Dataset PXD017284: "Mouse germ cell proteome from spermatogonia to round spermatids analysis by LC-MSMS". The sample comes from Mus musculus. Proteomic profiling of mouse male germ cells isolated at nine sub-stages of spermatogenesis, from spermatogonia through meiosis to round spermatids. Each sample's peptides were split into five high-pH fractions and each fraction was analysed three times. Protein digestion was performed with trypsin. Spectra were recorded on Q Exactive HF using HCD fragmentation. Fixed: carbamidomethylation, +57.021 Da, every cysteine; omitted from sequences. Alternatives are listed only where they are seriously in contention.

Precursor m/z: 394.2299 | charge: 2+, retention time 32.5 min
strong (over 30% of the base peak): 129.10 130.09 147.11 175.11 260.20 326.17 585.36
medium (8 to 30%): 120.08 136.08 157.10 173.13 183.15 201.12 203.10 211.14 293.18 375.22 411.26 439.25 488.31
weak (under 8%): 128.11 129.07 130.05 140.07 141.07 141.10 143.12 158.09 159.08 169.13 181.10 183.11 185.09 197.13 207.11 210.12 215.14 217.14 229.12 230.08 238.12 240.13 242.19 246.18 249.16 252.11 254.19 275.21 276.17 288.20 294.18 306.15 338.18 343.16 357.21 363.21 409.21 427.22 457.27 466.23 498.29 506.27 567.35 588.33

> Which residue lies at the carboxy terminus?
K, lysine.

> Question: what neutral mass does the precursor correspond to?
The value is 786.445 Da, the product of (m/z − 1.00728) and 2.

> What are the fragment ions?
mz,ion
147.11,y1
260.20,y2
375.22,y3
488.31,y4
585.36,y5
293.18,y5(2+)
203.10,b2
129.10,y1-18
130.09,y1-17
242.19,y2-18
357.21,y3-18
567.35,y5-18
185.09,b2-18
175.11,a2
183.15,internal-PL-28
201.12,internal-LD-28
211.14,internal-PL
229.12,internal-LD
326.17,internal-PLD
427.22,internal-TPLD
439.25,internal-PLDL

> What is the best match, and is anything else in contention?
* TTPLDLK: 99%

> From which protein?
E3 ubiquitin-protein ligase UBR4 (Ubr4, A2AN08), residues 4113 to 4119.

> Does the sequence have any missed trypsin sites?
No, none.